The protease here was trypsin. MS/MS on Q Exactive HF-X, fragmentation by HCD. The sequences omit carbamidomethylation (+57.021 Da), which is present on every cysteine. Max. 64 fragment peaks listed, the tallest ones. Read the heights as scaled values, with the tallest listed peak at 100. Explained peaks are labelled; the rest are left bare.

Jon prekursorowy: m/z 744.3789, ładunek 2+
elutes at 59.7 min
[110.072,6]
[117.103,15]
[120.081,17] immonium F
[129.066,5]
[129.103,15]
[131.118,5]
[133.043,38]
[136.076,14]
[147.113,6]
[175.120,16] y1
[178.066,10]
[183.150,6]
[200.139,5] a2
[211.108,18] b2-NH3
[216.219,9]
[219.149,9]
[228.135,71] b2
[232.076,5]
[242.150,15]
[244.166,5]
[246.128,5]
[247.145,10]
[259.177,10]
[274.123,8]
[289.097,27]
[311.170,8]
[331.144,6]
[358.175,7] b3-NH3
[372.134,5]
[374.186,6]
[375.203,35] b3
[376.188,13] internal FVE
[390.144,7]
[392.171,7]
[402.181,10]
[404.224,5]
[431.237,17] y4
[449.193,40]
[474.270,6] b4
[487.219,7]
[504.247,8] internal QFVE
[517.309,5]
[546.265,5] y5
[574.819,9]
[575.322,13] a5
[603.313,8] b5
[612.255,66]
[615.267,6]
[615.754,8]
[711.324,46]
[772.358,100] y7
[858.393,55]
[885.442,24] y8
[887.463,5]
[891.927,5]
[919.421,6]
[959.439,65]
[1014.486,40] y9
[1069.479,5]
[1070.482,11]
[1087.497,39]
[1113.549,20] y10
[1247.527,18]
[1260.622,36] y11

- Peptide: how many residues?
  It contains 13 residues.

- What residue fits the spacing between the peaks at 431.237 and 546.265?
  The observed gap, 115.028, agrees with the residue mass of aspartate (D), 115.027.

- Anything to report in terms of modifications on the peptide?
  Negative.

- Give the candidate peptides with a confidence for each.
  VQFVEIPEDAQGR [almost certain]

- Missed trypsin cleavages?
  No missed cleavages.

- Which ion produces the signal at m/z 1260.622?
  Peak m/z 1260.622 -> y11: the last 11 residues (FVEIPEDAQGR), charge 1+.

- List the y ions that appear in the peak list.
  y1, y4, y5, y7, y8, y9, y10 and y11.

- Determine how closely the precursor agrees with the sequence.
  Theory gives m/z 744.3781; the error is then +1.1 ppm.